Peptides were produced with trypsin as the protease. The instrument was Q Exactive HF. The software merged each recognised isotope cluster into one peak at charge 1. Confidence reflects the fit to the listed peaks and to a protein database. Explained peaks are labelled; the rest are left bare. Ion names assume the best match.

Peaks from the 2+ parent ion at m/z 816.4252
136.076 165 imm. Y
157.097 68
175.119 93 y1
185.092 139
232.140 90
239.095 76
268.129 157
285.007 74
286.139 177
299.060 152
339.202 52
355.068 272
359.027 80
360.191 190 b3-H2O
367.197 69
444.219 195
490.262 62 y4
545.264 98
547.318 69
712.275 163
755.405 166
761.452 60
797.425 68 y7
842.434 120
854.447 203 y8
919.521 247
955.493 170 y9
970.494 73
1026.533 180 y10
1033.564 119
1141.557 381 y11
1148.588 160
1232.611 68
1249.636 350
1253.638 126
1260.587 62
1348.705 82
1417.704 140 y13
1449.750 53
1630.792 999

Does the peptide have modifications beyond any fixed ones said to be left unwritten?
No modifications to list.

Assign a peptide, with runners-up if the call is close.
ITYLDATGGLHSVER
Confidence: very high, 99%
Alternative assignments: none in contention

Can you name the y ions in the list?
y1, y4, y7, y8, y9, y10, y11 and y13.

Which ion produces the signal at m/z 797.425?
m/z 797.425 corresponds to y7, i.e. the last 7 residues (GLHSVER), charge 1+.